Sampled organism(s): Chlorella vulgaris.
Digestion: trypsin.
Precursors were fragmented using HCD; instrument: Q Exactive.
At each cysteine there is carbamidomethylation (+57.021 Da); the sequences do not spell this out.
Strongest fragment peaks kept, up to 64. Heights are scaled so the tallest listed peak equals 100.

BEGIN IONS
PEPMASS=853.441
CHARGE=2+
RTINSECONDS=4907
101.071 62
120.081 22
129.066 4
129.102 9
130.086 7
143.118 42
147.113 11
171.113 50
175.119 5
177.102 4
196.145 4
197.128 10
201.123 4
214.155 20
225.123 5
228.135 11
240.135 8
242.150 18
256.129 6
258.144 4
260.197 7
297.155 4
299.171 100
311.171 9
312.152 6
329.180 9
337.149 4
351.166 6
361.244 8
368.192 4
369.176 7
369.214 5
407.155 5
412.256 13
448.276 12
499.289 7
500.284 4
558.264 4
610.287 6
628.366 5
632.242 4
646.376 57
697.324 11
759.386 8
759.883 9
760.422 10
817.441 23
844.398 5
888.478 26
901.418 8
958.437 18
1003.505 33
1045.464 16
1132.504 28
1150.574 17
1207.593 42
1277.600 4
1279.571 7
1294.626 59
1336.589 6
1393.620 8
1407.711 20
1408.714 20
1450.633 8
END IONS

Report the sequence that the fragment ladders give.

Precursor m/z 853.441 at 2+ works out to 1704.867 Da neutral mass.

Reading the y ions from the C-terminus, with water plus a proton (19.018) as the start:
y1 147.113: +128.095 = K
y2 260.197: +113.084 = L/I
y3 361.244: +101.047 = T
y4 448.276: +87.032 = S
y6 646.376: +198.100 = a gap that may be P + T (this step gives no order)
y7 760.422: +114.046 = N
y8 817.441: +57.019 = G
y9 888.478: +71.037 = A
y10 1003.505: +115.027 = D
y11 1150.574: +147.069 = F
y12 1207.593: +57.019 = G
y13 1294.626: +87.033 = S
y14 1407.711: +113.085 = L/I
From the last y ion to the intact peptide (MH+): 298.16 = an unassigned stretch

The b ions, taken from the N-terminus, build up from a proton (1.007):
b2 171.113: +170.106 = a gap that may be A + V, or G + L/I (this step gives no order)
b3 299.171: +128.058 = Q
b4 412.256: +113.085 = L/I
b5 499.289: +87.033 = S

From these steps alone: [170.106 Da]QLSGFDAGN[198.100 Da]STLK. Each L may be isoleucine.

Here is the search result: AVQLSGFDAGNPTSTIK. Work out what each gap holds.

AV weighs 170.106, for the gap of 170.106.
PT weighs 198.100, for the gap of 198.100.
Total: 1704.868 Da calculated, 1704.867 Da from the precursor.

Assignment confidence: 0.99
Peak annotations:
- 299.171: b3
- 101.071: imm Q
- 1294.626: y13
- 646.376: y6
- 171.113: b2
- 1207.593: y12
- 143.118: a2
- 1003.505: y10
- 888.478: y9
- 817.441: y8
- 120.081: imm F
- 1408.714: y14 M+1
- 214.155: internal-QL-CO
- 1407.711: y14
- 242.150: internal-QL
- 1150.574: y11
- 412.256: b4
- 448.276: y4
- 228.135: internal-VQ
- 147.113: y1
- 760.422: y7
- 129.102: y1-H2O
- 329.180: internal-QLS
- 759.883: y15-H2O 2+ M+1
- 311.171: internal-QLS-H2O
- 361.244: y3
- 759.386: y15-H2O 2+
- 260.197: y2
- 130.086: y1-NH3
- 499.289: b5
- 628.366: y6-H2O
- 407.155: internal-SGFD
- 201.123: internal-LS
- 129.066: internal-AG
- 1277.600: y13-NH3
Probably mixed in: GSLGGGFSSGGFSGGSFSR/2 at m/z 854.39, with y1 175.119, b3 258.144, y7 697.324, y8 844.398, y9 901.418, y10 958.437, y11 1045.464, y12 1132.504, y13 1279.571, y14 1336.589, y15 1393.620, y16 1450.633